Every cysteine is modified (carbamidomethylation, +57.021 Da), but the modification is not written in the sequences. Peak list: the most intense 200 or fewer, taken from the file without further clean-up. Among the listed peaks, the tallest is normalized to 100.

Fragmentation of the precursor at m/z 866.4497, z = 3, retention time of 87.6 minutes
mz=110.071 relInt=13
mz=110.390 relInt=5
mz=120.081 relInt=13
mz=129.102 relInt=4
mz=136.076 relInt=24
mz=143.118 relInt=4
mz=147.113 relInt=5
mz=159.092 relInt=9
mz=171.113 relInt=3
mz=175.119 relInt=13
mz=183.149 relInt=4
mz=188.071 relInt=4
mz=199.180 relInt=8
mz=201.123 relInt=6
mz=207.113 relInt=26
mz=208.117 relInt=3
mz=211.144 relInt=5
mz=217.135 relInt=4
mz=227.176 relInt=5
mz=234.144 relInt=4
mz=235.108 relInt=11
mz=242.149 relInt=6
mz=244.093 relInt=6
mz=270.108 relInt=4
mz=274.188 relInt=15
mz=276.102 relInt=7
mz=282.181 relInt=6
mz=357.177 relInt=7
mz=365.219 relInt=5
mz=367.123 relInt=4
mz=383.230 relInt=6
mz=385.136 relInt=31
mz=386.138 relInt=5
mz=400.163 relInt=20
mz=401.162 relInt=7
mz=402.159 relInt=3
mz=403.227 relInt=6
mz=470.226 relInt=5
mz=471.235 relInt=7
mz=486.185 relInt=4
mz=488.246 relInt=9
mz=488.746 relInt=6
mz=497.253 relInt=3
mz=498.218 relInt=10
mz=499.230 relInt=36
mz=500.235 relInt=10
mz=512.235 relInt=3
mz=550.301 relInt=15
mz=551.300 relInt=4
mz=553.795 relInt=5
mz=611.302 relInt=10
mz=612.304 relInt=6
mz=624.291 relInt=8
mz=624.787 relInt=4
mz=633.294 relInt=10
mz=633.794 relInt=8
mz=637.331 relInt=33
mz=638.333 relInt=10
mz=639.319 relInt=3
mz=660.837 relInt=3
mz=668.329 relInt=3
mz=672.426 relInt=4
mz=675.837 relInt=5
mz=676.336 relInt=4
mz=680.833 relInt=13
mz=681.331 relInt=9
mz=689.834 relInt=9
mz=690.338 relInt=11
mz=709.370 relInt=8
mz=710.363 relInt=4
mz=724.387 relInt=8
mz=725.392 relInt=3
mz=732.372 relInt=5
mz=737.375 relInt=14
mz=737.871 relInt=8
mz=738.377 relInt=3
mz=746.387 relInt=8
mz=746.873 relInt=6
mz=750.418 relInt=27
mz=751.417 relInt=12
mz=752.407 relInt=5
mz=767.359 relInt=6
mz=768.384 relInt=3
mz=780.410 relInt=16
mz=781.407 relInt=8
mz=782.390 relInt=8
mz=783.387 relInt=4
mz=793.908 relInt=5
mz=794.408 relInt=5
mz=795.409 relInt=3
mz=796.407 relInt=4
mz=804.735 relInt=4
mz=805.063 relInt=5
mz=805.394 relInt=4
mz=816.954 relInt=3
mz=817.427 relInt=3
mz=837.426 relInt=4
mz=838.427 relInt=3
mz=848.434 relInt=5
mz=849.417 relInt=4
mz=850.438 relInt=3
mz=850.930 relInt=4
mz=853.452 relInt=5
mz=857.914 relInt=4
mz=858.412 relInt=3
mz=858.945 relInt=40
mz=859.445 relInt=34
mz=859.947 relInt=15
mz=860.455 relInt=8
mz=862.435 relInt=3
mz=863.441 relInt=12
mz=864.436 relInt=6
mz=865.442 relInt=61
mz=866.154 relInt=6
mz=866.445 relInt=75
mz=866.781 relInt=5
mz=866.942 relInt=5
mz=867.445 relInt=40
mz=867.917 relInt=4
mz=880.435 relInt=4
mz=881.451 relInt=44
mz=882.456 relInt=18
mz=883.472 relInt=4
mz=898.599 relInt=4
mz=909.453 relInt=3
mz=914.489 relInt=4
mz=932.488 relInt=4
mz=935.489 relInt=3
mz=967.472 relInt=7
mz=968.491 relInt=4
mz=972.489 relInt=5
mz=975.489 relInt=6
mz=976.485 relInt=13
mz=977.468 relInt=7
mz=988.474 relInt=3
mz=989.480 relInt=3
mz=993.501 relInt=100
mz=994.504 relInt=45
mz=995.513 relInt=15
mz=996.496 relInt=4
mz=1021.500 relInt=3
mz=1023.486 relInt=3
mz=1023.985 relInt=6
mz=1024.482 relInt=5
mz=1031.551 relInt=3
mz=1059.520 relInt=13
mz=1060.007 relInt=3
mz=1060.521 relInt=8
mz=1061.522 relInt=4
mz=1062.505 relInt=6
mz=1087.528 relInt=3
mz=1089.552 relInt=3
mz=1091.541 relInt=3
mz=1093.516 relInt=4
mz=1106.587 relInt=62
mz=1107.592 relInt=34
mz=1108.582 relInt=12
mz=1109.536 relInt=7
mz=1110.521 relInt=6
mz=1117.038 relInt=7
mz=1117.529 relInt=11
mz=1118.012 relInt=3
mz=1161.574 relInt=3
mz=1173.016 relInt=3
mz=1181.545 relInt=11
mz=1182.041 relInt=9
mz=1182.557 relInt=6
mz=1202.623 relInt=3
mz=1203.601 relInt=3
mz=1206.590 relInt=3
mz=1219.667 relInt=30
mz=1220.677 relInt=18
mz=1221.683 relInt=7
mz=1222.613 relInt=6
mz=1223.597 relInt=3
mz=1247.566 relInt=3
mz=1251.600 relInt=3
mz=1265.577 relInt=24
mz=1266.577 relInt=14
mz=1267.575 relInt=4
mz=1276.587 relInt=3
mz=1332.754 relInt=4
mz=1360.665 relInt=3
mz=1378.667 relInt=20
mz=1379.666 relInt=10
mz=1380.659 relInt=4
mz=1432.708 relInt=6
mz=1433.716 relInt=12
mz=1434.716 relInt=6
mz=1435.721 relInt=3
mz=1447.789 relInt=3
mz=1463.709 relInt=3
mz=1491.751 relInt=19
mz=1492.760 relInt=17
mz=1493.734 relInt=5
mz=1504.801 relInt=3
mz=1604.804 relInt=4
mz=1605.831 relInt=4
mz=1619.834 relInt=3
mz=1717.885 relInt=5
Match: FDHVPLATPN(deam)GDILIQDLSFEVR
ID confidence: fairly confident
Modifications: deamidation on N10
Chemical formula: C118H181N29O37
Intensity explained: 67%
Backbone bonds with an ion: 19 of 22
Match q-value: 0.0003
Protein: ATP-binding cassette sub-family D member 3 (Abcd3, P55096)
Location: 442-464
Protein's organism: Mus musculus
Precursor neutral mass: 2596.327 Da
Order taken from the database: D2-H3, P5-L6, Q16-D17
Ions assigned: y1 (175.12) | y2 (274.19) | y3 (403.23) | y4 (550.30) | y5 (637.33) | y6 (750.42) | y8 (993.50) | y8 2+ (497.25) | y9 (1106.59) | y9 2+ (553.80) | y10 (1219.67) | y11 (1332.75) | y12 (1447.79) | y12 2+ (724.39) | y13 (1504.80) | y14 (1619.83) | y15 2+ (858.95) | y22 3+ (817.43) | b3 (400.16) | b4 (499.23) | b6 (709.37) | b7 (780.41) | b8 (881.45) | b12 (1265.58) | b12 2+ (633.29) | b13 (1378.67) | b13 2+ (689.83) | b14 (1491.75) | b14 2+ (746.39) | y8-H2O (975.49) | y8-NH3 (976.49) | y8-H2O 2+ (488.25) | y9-NH3 (1089.55) | y15-NH3 2+ (850.44) | b8-H2O (863.44) | b12-H2O (1247.57) | b12-H2O 2+ (624.29) | b13-H2O (1360.67) | b13-H2O 2+ (680.83) | b14-H2O 2+ (737.38) | b15-H2O 2+ (793.91) | b18-NH3 2+ (972.49) | b22-NH3 2+ (1203.60) | a2 (235.11) | a4 (471.24) | a7 (752.41) | a8 (853.45) | prec 3+ (866.45) | int. PL-CO (183.15) | int. IL-CO (199.18) | int. LS (201.12) | int. PL (211.14) | int. IL (227.18) | int. IQ (242.15) | int. QD (244.09) | int. PN(deam)G (270.11) | int. PLA (282.18) | int. IQD (357.18) | int. PLAT (383.23) | int. PN(deam)GD (385.14) | int. PN(deam)GDI (498.22) | int. PN(deam)GDIL (611.30) | imm H (110.07) | imm F (120.08) | int. PN(deam)GD isotope (386.14) | b3 isotope (401.16) | y8-H2O 2+ isotope (488.75) | b4 isotope (500.24) | y4 isotope (551.30) | int. PN(deam)GDIL isotope (612.30) | b12-H2O 2+ isotope (624.79) | b12 2+ isotope (633.79) | y5 isotope (638.33) | b13-H2O 2+ isotope (681.33) | b13 2+ isotope (690.34) | b14-H2O 2+ isotope (737.87) | b14-H2O 2+ 2nd isotope (738.38) | y6 isotope (751.42) | b7 isotope (781.41) | b15-H2O 2+ isotope (794.41) | y15 2+ isotope (859.45) | y15 2+ 2nd isotope (859.95) | y15 2+ 3rd isotope (860.46) | prec 3+ isotope (866.78) | b8 isotope (882.46) | y8 isotope (994.50) | y8 2nd isotope (995.51) | y9 isotope (1107.59) | y10 isotope (1220.68) | y10 2nd isotope (1221.68) | b12 isotope (1266.58) | b12 2nd isotope (1267.58) | b13 isotope (1379.67) | b13 2nd isotope (1380.66) | b14 isotope (1492.76)

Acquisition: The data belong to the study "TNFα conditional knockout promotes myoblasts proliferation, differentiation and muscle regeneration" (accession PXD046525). The sample material stems from Mus musculus. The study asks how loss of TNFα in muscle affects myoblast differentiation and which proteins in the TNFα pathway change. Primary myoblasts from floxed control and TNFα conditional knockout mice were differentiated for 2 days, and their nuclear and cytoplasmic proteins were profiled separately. Digestion was done with trypsin. How were the spectra acquired? On Orbitrap Exploris 480, using HCD.